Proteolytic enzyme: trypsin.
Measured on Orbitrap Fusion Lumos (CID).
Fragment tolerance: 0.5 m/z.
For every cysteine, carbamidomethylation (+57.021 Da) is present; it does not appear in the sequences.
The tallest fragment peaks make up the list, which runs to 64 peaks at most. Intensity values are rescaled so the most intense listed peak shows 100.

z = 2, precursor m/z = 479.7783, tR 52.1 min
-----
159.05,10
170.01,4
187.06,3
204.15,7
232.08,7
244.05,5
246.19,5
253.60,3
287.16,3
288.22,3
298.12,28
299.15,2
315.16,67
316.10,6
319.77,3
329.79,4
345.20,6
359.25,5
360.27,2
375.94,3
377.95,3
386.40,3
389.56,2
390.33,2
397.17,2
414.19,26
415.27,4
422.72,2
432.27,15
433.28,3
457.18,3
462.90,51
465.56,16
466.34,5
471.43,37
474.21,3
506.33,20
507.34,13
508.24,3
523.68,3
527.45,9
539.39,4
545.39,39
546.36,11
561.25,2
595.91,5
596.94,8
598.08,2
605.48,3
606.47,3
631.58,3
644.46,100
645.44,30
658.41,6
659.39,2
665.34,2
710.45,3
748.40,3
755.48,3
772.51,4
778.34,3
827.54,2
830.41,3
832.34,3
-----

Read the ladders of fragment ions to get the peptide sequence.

The 2+ precursor ion, m/z 479.7783, has neutral mass 957.542 Da.

y ladder as read from the C-terminus, with water plus a proton (19.018) as the base:
y2 232.08: +213.06 = maybe G + R, or N + V; order not shown
y3 345.20: +113.12 = L/I
y4 432.27: +87.07 = S
y5 545.39: +113.12 = L/I
y6 644.46: +99.07 = V
y7 772.51: +128.05 = K/Q
Going from the last y ion to the whole peptide (MH+): 186.04 = W

The b ladder begins at 1.007 (a proton) and is read from the N-terminus:
b2 315.16: +314.15 = maybe K/Q + W; order not shown
b3 414.19: +99.03 = V
b4 527.45: +113.26 = L/I

Reading, N- to C-terminus: W(K/Q)VLSL[213.06 Da] (unresolved stretches are given as masses). L is written for L/I.

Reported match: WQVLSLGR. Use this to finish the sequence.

Gap 213.06 -> GR (213.123)
The whole peptide comes to 957.540 Da, against 957.542 measured.

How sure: 0.99
What each peak is: y2 (232.08), a2 (287.16), b2-17 (298.12), b2 (315.16), y3 (345.20), b3-17 (397.17), b3 (414.19), y4 (432.27), y4 isotope (433.28), b4 (527.45), y5 (545.39), y5 isotope (546.36), y6 (644.46), y6 isotope (645.44), b6-17 (710.45), y7-17 (755.48), y7 (772.51)